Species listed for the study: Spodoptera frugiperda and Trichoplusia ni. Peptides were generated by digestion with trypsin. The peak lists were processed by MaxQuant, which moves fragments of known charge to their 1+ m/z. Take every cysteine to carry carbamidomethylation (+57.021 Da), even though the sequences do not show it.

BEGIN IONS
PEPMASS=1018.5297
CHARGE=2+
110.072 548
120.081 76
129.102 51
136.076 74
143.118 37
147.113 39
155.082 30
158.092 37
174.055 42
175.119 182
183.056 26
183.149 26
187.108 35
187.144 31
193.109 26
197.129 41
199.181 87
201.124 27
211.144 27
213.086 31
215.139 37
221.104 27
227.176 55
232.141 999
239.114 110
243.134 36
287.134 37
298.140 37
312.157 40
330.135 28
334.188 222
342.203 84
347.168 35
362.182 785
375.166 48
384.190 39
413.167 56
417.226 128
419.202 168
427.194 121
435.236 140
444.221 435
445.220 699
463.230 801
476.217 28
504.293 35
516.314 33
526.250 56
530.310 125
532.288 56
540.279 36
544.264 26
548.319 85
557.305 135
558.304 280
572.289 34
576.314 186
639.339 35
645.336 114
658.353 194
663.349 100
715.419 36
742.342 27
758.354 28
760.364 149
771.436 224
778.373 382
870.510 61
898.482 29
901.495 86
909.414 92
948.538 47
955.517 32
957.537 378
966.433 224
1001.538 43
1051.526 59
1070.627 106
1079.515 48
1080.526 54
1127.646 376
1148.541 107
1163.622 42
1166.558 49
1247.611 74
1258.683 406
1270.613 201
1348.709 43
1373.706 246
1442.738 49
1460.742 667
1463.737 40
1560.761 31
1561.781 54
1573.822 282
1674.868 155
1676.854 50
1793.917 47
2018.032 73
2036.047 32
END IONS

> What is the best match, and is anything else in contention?
[Gln->pyro-Glu]-QIHTLSDMGISVLTLPDGR
Match probability: 0.99

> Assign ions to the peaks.
110.072 [H immonium], 158.092 [y1-NH3], 175.119 [y1], 183.149 [int(LP-CO)], 187.108 [int(SV)], 187.144 [int(TL-CO)], 197.129 [a2], 201.124 [int(LS)], 211.144 [int(LP)], 213.086 [int(PD)], 215.139 [int(TL)], 221.104 [int(HT-H2O)], 232.141 [y2], 239.114 [int(HT)], 334.188 [a3], 347.168 [y3], 362.182 [b3], 427.194 [y4-NH3], 435.236 [a4], 444.221 [y4], 445.220 [b4-H2O], 463.230 [b4], 540.279 [y5-NH3], 548.319 [a5], 557.305 [y5], 558.304 [b5-H2O], 576.314 [b5], 645.336 [b6-H2O], 658.353 [y6], 663.349 [b6], 760.364 [b7-H2O], 771.436 [y7], 778.373 [b7], 870.510 [y8], 909.414 [b8], 957.537 [y9], 966.433 [b9], 1051.526 [a10], 1070.627 [y10], 1079.515 [b10], 1080.526 [b10 13C], 1127.646 [y11], 1148.541 [b11-H2O], 1166.558 [b11], 1247.611 [b12-H2O], 1258.683 [y12], 1373.706 [y13], 1442.738 [y14-H2O], 1460.742 [y14], 1573.822 [y15], 1674.868 [y16], 1793.917 [y17-H2O], 2036.047 [p]

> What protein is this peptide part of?
alpha-1,2-Mannosidase (LOC118277199, A0A9R0DGD9, Spodoptera frugiperda), residues 545 to 563; the same sequence is also encoded elsewhere (other genes: 1).